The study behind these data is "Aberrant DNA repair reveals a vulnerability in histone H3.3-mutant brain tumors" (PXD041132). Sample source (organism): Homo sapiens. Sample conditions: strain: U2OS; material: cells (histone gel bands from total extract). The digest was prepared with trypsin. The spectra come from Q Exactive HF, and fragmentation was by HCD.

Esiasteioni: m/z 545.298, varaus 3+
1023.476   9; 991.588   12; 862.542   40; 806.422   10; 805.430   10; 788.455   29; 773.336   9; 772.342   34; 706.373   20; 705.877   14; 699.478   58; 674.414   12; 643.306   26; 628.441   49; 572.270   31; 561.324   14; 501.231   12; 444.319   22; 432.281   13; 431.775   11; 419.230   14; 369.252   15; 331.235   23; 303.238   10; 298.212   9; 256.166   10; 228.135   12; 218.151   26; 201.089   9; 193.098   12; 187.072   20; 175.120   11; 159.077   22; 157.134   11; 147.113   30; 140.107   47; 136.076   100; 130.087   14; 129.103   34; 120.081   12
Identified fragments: 129.103 y1-H2O | 130.087 y1-NH3 | 136.076 imm. Y | 147.113 y1 | 201.089 internal-EA | 218.151 y2 | 256.166 internal-AK(prop) | 298.212 internal-K(prop)L | 331.235 y3 | 369.252 internal-AK(prop)L | 419.230 internal-YAK(prop) | 431.775 y7++ | 444.319 y4 | 501.231 b4 | 572.270 b5 | 628.441 y5 | 643.306 b6 | 699.478 y6 | 772.342 b7 | 862.542 y7 | 991.588 y8
Assignment: NKEEAAEYAK(prop)LLAK 90%
Modified residues: propionylation on K10
Theoretical neutral mass: 1632.8723 Da
Share of listed intensity explained: 66%
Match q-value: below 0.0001
Organism: Homo sapiens
Order not shown by the fragments: N1-E4